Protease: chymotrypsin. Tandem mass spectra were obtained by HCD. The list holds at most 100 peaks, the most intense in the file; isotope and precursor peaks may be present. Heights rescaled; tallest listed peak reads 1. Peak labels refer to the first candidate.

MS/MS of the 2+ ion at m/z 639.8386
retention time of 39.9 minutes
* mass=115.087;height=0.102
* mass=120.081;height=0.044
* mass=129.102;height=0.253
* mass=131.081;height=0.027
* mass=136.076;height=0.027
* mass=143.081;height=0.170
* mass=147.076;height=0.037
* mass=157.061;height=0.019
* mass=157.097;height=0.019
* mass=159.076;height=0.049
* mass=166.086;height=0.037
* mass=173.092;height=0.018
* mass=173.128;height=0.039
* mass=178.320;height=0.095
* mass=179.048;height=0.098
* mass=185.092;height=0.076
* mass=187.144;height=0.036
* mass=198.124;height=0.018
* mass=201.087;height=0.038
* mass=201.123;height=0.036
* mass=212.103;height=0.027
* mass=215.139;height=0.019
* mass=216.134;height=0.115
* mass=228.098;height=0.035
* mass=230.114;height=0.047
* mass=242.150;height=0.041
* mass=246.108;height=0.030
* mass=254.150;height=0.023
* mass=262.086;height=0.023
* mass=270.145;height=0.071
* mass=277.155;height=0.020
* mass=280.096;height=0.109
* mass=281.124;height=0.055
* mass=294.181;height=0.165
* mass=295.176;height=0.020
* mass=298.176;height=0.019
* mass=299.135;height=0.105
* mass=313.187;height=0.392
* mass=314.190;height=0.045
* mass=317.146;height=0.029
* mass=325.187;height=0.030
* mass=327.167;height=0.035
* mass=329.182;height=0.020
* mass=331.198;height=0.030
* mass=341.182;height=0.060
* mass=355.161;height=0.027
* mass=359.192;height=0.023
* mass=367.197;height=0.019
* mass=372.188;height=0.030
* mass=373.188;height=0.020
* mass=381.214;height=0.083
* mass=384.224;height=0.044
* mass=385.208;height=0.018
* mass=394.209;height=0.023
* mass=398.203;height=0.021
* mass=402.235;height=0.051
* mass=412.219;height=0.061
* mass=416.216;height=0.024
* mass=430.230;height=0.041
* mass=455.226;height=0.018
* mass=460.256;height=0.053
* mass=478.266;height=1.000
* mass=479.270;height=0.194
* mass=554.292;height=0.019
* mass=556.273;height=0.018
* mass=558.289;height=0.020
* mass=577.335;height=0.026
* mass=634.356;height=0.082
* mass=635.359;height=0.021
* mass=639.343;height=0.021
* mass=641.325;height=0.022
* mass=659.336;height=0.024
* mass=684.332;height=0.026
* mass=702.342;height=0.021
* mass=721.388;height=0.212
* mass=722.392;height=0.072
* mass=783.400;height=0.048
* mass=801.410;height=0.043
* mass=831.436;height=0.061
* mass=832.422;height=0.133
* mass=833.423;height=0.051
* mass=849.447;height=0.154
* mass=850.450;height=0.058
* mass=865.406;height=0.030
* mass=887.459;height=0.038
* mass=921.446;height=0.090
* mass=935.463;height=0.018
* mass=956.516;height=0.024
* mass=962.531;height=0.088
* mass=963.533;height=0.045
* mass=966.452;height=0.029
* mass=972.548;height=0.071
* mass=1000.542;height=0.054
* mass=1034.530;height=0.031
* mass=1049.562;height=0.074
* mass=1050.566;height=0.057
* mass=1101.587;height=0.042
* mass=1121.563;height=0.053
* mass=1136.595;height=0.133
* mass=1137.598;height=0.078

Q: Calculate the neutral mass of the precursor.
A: 1277.663 Da, which is the difference m/z − 1.00728 multiplied by 2.

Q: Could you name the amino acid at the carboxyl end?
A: Residue: phenylalanine (F).

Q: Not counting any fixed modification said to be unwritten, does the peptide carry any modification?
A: Negative.

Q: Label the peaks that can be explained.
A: {"166.086": "y1", "294.181": "y2", "381.214": "y3", "478.266": "y4", "577.335": "y5", "634.356": "y6", "721.388": "y7", "849.447": "y8", "962.531": "y9", "1049.562": "y10", "1136.595": "y11", "143.081": "b2", "230.114": "b3", "317.146": "b4", "430.230": "b5", "558.289": "b6", "702.342": "b8", "801.410": "b9", "277.155": "y2-NH3", "460.256": "y4-H2O", "831.436": "y8-H2O", "832.422": "y8-NH3", "212.103": "b3-H2O", "299.135": "b4-H2O", "412.219": "b5-H2O", "684.332": "b8-H2O", "783.400": "b9-H2O", "115.087": "a2", "402.235": "a5", "129.102": "internal GV-CO", "131.081": "internal AS-CO", "157.097": "internal GV", "159.076": "internal AS", "173.128": "internal SL-CO", "185.092": "internal PS", "198.124": "internal SK-H2O", "201.123": "internal SL", "216.134": "internal SK", "228.098": "internal ASS-H2O", "242.150": "internal LQ", "246.108": "internal ASS", "254.150": "internal GVP", "295.176": "internal PSK-H2O", "313.187": "internal PSK", "329.182": "internal SLQ", "341.182": "internal SGVP", "359.192": "internal ASSL", "372.188": "internal QSGV", "416.216": "internal SSLQ", "120.081": "Imm-F", "314.190": "internal PSK M+1", "479.270": "y4 M+1", "635.359": "y6 M+1", "722.392": "y7 M+1", "833.423": "y8-NH3 M+1", "850.450": "y8 M+1", "963.533": "y9 M+1", "1050.566": "y10 M+1", "1137.598": "y11 M+1"}

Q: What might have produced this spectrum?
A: AASSLQSGVPSKF, probability 99%

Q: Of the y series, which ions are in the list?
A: y1, y2, y3, y4, y5, y6, y7, y8, y9, y10 and y11.

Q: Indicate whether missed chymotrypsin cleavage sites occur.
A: 1; cleavage was missed after L5.